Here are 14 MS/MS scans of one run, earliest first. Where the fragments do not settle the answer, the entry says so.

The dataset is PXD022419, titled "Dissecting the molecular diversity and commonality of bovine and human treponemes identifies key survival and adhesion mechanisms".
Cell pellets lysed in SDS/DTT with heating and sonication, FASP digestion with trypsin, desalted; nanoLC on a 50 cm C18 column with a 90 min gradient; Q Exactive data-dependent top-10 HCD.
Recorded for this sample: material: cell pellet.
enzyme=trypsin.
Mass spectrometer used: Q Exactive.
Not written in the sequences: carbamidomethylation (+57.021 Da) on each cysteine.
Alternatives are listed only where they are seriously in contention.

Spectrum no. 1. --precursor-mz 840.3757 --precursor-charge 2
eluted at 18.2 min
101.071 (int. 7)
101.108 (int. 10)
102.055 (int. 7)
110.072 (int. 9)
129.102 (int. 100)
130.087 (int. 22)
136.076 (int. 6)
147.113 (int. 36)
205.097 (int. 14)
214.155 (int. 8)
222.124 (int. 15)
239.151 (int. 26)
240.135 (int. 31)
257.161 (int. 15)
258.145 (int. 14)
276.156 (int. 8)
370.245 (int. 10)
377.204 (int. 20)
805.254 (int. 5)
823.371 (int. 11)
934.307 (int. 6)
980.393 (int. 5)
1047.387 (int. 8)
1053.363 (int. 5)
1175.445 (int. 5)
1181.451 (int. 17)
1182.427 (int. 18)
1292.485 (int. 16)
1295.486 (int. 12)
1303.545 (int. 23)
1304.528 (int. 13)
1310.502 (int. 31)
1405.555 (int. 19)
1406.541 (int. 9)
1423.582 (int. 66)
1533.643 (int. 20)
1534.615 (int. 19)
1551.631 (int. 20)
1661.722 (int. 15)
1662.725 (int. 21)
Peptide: KQIENSSSEYDTEK with a sodium ion in place of a proton (+21.982 Da); the site is not settled (probable, 90%)
Observed mass: 1678.737 Da
Explained peaks:
mz,ion
101.071,Q immonium
101.108,a1+
102.055,E immonium
129.102,y1-H2O+
130.087,y1-NH3+
136.076,Y immonium
147.113,y1+
239.151,b2-H2O+
240.135,b2-NH3+
257.161,b2+
258.145,y2-H2O+
276.156,y2+
370.245,b3+
377.204,y3+
980.393,y8+
1181.451,y10+
1292.485,y11-H2O+
1303.545,b11+
1310.502,y11+
1405.555,y12-H2O+
1406.541,y12-NH3+
1423.582,y12+
1533.643,b13+
1534.615,y13-NH3+
1551.631,y13+

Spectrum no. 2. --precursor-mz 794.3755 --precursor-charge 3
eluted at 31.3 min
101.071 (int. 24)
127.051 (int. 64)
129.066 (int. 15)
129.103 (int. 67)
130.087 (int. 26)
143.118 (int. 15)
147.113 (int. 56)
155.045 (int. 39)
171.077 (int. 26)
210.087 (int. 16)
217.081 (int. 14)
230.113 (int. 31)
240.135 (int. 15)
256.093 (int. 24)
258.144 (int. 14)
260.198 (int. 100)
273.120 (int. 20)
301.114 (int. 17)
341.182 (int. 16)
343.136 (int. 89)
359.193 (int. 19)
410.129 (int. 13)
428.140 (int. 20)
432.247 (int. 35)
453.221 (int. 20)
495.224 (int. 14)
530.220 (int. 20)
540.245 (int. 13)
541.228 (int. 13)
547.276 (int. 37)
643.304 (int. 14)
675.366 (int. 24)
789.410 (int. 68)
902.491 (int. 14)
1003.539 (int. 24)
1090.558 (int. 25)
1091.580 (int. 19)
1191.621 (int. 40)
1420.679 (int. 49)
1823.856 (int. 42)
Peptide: GNTN(deam)GISSTQNDTSTINKDGDLK (likely, 80%); GN(deam)TNGISSTQNDTSTINKDGDLK (unlikely, 10%)
Observed mass: 2380.105 Da
Explained peaks for the first candidate:
mz,ion
101.071,Q immonium
129.103,y1-H2O+
130.087,y1-NH3+
147.113,y1+
155.045,b2-NH3+
217.081,internal TN(deam)
230.113,internal TQ
240.135,internal GIS-H2O
256.093,b3-NH3+
258.144,internal GIS
260.198,y2+
273.120,b3+
428.140,b5-NH3+
432.247,y4+
540.245,b6-H2O+
541.228,b6-NH3+
547.276,y5+
675.366,y6+
789.410,y7+
902.491,y8+
1003.539,y9+
1090.558,y10+
1191.621,y11+
1420.679,y13+
1823.856,y17+

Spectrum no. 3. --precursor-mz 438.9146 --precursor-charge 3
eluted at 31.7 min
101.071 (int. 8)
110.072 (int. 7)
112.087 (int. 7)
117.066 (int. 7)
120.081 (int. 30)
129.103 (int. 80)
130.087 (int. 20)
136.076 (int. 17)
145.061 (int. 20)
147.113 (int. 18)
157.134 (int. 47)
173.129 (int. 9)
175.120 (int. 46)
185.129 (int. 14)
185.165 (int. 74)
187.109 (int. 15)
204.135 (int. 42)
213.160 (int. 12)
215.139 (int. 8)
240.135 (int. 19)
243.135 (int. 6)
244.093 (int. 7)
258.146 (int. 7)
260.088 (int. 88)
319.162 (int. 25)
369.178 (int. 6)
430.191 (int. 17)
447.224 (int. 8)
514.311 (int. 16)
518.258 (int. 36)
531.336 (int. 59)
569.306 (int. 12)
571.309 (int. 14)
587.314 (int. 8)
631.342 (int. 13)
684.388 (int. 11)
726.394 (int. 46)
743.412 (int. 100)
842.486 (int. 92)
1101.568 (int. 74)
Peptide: ALEKELLAQN(deam)GK (confident, 99%)
Modifications: deamidation on N10; Matched intensity: 32%; Backbone bonds with an ion: 8 of 11; Observed mass: 1313.722 Da
Explained peaks:
mz,ion
101.071,Q immonium
129.103,y1-H2O+
130.087,y1-NH3+
147.113,y1+
157.134,a2+
185.129,b2+
187.109,y2-NH3+
204.135,y2+
319.162,y3+
430.191,y4-NH3+
447.224,y4+
518.258,y5+
571.309,b5+
631.342,y6+
684.388,b6+

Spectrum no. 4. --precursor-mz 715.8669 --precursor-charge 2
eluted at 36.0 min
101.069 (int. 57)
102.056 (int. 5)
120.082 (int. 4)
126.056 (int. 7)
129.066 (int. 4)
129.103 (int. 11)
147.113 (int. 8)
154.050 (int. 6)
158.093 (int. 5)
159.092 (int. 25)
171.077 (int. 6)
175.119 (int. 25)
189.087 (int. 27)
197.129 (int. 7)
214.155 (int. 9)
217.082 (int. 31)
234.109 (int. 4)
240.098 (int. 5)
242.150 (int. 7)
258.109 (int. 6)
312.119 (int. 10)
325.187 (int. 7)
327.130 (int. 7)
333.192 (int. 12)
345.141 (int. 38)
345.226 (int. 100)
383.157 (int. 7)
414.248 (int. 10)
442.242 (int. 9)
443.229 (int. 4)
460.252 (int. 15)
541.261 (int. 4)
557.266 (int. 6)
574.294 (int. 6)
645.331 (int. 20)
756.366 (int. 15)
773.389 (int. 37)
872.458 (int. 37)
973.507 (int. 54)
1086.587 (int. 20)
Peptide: SEQLTVQANN(deam)GIR (confident, 98%)
Modifications: deamidation on N10; Matched intensity: 73%; Backbone bonds with an ion: 10 of 12; Observed mass: 1429.719 Da
Explained peaks:
mz,ion
102.056,E immonium
158.093,y1-NH3+
175.119,y1+
189.087,a2+
214.155,internal QL-CO
217.082,b2+
240.098,internal EQ-H2O
242.150,internal QL
258.109,internal EQ
327.130,b3-H2O+
345.141,b3+
345.226,y3+
442.242,y4-H2O+
443.229,y4-NH3+
460.252,y4+
541.261,b5-H2O+
557.266,y5-NH3+
574.294,y5+
645.331,y6+
756.366,y7-NH3+
773.389,y7+
872.458,y8+
973.507,y9+
1086.587,y10+

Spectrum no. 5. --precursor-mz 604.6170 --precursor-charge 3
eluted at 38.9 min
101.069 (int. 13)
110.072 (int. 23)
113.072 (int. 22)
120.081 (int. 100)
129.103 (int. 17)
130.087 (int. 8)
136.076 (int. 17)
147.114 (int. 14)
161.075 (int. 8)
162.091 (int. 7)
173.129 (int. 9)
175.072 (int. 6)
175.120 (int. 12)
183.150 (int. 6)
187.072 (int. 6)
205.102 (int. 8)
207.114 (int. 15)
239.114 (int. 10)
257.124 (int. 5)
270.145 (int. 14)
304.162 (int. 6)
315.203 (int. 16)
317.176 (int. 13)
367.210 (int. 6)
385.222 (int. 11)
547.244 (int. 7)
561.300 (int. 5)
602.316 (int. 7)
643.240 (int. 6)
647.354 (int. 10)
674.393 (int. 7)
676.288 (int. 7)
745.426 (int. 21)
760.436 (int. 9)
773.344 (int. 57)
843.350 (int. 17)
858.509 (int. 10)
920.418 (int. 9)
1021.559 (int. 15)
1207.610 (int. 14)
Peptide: FSSDDDWINKGTEPAK isolated at M+2 (possible, 60%)
Observed mass: 1810.829 Da (M+2 peak)
Explained peaks:
mz,ion
120.081,F immonium
129.103,y1-H2O+
130.087,y1-NH3+
147.114,y1+
207.114,a2+
315.203,y3+
602.316,y6+

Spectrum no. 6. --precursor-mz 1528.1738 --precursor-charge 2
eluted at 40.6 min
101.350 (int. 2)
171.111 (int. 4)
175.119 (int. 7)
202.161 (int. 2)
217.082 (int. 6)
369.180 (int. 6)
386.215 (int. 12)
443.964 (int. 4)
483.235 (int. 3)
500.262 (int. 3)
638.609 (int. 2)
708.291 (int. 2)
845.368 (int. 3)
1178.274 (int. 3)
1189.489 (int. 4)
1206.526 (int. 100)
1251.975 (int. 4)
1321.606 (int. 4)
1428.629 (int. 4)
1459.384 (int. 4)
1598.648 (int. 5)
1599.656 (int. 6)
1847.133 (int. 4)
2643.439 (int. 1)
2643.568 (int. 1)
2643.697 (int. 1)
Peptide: GISELTSENSETAHGGYDPTYCNANPNR isolated at M+1 (probable, 90%)
Modifications: only the fixed ones; Matched intensity: 80%; Backbone bonds with an ion: 7 of 27; Observed mass: 3054.333 Da (M+1 peak)
Explained peaks:
mz,ion
171.111,b2+
175.119,y1+
217.082,internal SE
369.180,b4-H2O+
386.215,y3+
483.235,y4-NH3+
500.262,b5+
845.368,y7+
1189.489,y10-NH3+
1206.526,y10+
1598.648,y14+
1599.656,y14+ 13C

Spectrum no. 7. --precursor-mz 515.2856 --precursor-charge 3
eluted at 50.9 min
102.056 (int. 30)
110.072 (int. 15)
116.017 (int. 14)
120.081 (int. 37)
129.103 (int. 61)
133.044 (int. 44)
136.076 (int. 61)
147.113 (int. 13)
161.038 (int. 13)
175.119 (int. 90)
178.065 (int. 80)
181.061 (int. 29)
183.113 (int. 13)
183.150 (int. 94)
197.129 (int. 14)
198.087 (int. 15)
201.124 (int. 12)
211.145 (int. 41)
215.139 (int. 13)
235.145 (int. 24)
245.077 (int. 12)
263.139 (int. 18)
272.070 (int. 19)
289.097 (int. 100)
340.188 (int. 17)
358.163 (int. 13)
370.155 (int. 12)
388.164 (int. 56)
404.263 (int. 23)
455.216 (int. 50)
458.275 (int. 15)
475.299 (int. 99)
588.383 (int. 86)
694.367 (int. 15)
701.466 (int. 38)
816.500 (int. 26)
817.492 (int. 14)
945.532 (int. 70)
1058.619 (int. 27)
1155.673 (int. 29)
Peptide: CQVPLEDLLATKR isolated at M+1 (confident, 99%)
Modifications: only the fixed ones; Matched intensity: 69%; Backbone bonds with an ion: 10 of 12; Observed mass: 1542.835 Da (M+1 peak)
Explained peaks:
mz,ion
102.056,E immonium
133.044,a1+
175.119,y1+
183.150,internal PL-CO
197.129,internal VP
211.145,internal PL
245.077,internal ED
272.070,b2-NH3+
289.097,b2+
340.188,internal PLE
358.163,internal LED
370.155,b3-H2O+
388.164,b3+
404.263,y3+
455.216,internal PLED
458.275,y4-NH3+
475.299,y4+
588.383,y5+
701.466,y6+
816.500,y7+
945.532,y8+
1058.619,y9+
1155.673,y10+

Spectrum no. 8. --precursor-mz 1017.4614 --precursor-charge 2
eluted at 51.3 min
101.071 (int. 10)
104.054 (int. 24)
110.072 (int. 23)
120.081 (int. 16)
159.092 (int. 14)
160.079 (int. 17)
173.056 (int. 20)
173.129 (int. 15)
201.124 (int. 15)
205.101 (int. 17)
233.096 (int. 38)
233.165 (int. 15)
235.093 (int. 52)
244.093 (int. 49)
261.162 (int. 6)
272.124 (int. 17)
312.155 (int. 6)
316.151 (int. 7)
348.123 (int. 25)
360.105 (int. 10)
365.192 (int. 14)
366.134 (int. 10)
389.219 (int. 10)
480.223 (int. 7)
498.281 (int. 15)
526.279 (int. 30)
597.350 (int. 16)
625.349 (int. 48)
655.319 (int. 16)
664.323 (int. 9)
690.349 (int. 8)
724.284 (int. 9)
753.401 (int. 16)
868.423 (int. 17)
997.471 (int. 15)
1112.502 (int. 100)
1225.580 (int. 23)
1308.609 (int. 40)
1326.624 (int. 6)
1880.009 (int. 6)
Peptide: FIQHVQDEDLTVDGAMTD (confident, 99%)
Modifications: none; Matched intensity: 92%; Backbone bonds with an ion: 12 of 17; Observed mass: 2032.908 Da; Specificity: one end was not made by the enzyme
Explained peaks:
mz,ion
101.071,Q immonium
104.054,M immonium
110.072,H immonium
120.081,F immonium
173.056,internal DG
173.129,internal TV-CO
201.124,internal TV
205.101,internal MT-CO
233.096,internal MT
233.165,a2+
235.093,y2+
244.093,internal QD
261.162,b2+
272.124,internal VDG
316.151,internal TVD
348.123,y3-H2O+
360.105,internal DED
365.192,internal QHV
366.134,y3+
389.219,b3+
480.223,internal HVQD
498.281,a4+
526.279,b4+
597.350,a5+
625.349,b5+
655.319,b11-NH3++
753.401,b6+
868.423,b7+
997.471,b8+
1112.502,b9+
1225.580,b10+
1308.609,b11-H2O+
1326.624,b11+

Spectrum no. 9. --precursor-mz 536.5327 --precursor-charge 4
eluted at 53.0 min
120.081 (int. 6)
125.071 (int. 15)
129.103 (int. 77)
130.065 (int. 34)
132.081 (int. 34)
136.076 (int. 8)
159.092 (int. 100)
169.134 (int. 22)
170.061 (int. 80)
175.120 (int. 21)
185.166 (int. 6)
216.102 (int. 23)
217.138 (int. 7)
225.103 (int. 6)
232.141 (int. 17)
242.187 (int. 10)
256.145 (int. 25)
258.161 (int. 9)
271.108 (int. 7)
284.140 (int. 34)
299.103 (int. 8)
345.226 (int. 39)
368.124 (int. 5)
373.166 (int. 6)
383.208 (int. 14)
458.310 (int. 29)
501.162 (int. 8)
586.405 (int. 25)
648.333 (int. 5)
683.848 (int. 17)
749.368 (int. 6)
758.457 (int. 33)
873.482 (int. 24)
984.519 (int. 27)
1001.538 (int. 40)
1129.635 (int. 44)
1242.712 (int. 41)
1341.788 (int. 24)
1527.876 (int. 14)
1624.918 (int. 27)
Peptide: WESDPWVLKQDGDKIIGR isolated at M+1 (confident, 99%)
Modifications: none; Matched intensity: 60%; Backbone bonds with an ion: 13 of 17; Observed mass: 2142.102 Da (M+1 peak)
Explained peaks:
mz,ion
159.092,W immonium
175.120,y1+
232.141,y2+
242.187,internal LK
256.145,internal PW-CO
284.140,internal PW
345.226,y3+
383.208,internal PWV
458.310,y4+
586.405,y5+
758.457,y7+
873.482,y8+
984.519,y9-NH3+
1001.538,y9+
1129.635,y10+
1242.712,y11+
1341.788,y12+
1527.876,y13+
1624.918,y14+

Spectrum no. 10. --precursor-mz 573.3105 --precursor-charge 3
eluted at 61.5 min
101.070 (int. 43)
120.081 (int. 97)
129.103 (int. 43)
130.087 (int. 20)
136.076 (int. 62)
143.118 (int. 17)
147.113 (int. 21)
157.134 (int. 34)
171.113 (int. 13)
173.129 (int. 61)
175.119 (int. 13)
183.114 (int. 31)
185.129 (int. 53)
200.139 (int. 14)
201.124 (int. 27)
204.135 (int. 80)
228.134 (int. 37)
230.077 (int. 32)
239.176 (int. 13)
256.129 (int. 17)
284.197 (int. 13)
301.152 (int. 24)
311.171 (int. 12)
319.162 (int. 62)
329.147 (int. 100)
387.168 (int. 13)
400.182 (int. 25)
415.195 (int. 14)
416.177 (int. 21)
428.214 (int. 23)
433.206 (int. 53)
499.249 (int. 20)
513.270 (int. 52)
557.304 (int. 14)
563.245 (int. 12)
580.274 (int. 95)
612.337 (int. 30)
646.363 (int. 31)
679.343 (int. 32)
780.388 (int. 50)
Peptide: LAVNDVVQVTVFNN(deam)GK (confident, 99%)
Modifications: deamidation on N14; Matched intensity: 86%; Backbone bonds with an ion: 11 of 15; Observed mass: 1716.910 Da
Explained peaks:
mz,ion
101.070,Q immonium
120.081,F immonium
129.103,y1-H2O+
130.087,y1-NH3+
143.118,internal AV-CO
147.113,y1+
157.134,a2+
171.113,internal AV
173.129,internal VT-CO
183.114,internal VT-H2O
185.129,b2+
200.139,internal VQ-CO
201.124,internal VT
204.135,y2+
228.134,internal VQ
230.077,internal ND
284.197,b3+
301.152,y3-H2O+
319.162,y3+
329.147,internal VND
400.182,internal AVND
415.195,y4-H2O+
416.177,y4-NH3+
428.214,internal VNDV
433.206,y4+
513.270,b5+
563.245,y5-NH3+
580.274,y5+
612.337,b6+
679.343,y6+
780.388,y7+

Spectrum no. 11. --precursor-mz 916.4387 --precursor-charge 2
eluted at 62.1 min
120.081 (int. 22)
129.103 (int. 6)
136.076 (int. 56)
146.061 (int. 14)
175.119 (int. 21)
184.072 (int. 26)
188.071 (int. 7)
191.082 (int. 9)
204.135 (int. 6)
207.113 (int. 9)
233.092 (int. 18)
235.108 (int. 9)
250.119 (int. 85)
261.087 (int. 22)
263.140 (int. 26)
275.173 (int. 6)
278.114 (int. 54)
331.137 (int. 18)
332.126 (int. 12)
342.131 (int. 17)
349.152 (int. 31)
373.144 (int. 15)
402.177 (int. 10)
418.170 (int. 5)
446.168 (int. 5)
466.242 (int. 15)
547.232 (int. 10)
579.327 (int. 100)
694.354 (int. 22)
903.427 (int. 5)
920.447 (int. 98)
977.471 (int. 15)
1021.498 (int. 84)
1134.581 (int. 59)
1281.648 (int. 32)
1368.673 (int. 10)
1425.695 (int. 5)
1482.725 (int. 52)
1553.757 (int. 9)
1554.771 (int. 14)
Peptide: NYAGGSFITPEDIGSFR isolated at M+1 (confident, 99%)
Modifications: none; Matched intensity: 83%; Backbone bonds with an ion: 12 of 16; Observed mass: 1830.863 Da (M+1 peak)
Explained peaks:
mz,ion
120.081,F immonium
136.076,Y immonium
175.119,y1+
207.113,internal YA-CO
235.108,internal YA
250.119,a2+
261.087,b2-NH3+
278.114,b2+
331.137,b3-H2O+
332.126,b3-NH3+
342.131,internal PED
349.152,b3+
446.168,b5-NH3+
466.242,y4+
579.327,y5+
694.354,y6+
903.427,y8-NH3+
920.447,y8+
1021.498,y9+
1134.581,y10+
1281.648,y11+
1368.673,y12+
1425.695,y13+
1482.725,y14+
1553.757,y15+
1554.771,y15+ 13C

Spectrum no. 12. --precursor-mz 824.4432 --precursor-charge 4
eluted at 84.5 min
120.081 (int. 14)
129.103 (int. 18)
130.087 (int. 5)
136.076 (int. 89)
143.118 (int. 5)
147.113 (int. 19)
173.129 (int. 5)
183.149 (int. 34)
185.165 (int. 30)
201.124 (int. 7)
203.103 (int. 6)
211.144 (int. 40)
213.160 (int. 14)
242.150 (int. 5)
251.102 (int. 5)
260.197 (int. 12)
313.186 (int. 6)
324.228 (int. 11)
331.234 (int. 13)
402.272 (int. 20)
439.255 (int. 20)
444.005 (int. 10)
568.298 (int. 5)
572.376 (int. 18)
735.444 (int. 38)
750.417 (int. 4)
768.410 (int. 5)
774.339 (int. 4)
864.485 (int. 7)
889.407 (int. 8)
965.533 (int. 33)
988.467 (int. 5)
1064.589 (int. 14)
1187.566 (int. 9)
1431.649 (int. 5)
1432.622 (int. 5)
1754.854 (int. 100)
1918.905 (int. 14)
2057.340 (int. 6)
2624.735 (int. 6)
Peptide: IVPLLDEGAAVTTSRNDVDYVVTEYGIAALK isolated at M+2 (probable, 90%)
Modifications: none; Matched intensity: 67%; Backbone bonds with an ion: 9 of 30; Observed mass: 3293.744 Da (M+2 peak)
Explained peaks:
mz,ion
129.103,y1-H2O+
130.087,y1-NH3+
136.076,Y immonium
147.113,y1+
173.129,internal VT-CO
183.149,internal PL-CO
185.165,a2+
201.124,internal VT
203.103,internal TT
211.144,internal PL
213.160,b2+
242.150,internal AAV
260.197,y2+
313.186,internal GIAA
324.228,internal PLL
331.234,y3+
402.272,y4+
439.255,internal PLLD
568.298,internal PLLDE
572.376,y6+
735.444,y7+
864.485,y8+
965.533,y9+

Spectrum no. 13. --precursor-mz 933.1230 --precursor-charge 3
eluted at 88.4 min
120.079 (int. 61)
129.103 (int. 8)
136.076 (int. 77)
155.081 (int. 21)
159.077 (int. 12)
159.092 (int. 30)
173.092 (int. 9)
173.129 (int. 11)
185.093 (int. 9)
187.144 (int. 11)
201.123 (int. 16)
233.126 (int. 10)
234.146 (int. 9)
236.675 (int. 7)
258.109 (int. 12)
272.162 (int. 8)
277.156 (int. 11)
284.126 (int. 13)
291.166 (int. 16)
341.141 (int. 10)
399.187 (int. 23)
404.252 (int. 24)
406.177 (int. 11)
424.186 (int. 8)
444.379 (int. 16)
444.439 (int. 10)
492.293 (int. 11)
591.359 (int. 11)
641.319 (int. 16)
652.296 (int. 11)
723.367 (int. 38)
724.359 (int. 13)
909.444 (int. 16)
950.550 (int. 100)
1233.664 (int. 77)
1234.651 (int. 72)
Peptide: YLEALETGM(ox)YEVFPGEPYVVGFLR isolated at M+2 (possible, 60%)
Observed mass: 2796.347 Da (M+2 peak)
Explained peaks:
mz,ion
120.079,F immonium
136.076,Y immonium
155.081,internal PG
159.077,internal TG
277.156,b2+
284.126,internal PGE
492.293,y4+
591.359,y5+
950.550,y8+
1233.664,y11+

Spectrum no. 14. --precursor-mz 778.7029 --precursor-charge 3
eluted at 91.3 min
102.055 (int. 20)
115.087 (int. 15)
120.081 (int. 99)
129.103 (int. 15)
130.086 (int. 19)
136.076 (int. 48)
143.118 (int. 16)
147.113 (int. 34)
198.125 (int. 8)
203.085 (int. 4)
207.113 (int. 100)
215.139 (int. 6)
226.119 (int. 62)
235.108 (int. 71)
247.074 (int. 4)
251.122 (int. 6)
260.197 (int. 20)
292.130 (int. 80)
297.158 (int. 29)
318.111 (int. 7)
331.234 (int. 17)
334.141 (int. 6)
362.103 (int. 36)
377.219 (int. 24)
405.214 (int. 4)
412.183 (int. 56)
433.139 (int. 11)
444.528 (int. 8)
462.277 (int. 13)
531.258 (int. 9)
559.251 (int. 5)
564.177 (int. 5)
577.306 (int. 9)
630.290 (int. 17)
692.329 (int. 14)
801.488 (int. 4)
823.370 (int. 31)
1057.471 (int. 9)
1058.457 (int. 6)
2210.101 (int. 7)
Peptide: AYGIPQADFALESFMDDMALK isolated at M+1 (confident, 99%)
Modifications: none; Matched intensity: 91%; Backbone bonds with an ion: 11 of 20; Observed mass: 2333.087 Da (M+1 peak)
Explained peaks:
mz,ion
102.055,E immonium
120.081,F immonium
129.103,y1-H2O+
130.086,y1-NH3+
136.076,Y immonium
147.113,y1+
198.125,internal PQ-CO
203.085,internal MA
207.113,a2+
226.119,internal PQ
235.108,b2+
247.074,internal MD
260.197,y2+
292.130,b3+
297.158,internal PQA
318.111,internal DMA
331.234,y3+
334.141,internal ADF
362.103,internal MDD
377.219,a4+
405.214,b4+
412.183,internal PQAD
433.139,internal DDMA
462.277,y4+
559.251,internal PQADF
577.306,y5+
630.290,internal PQADFA
692.329,y6+
823.370,y7+
1057.471,y9+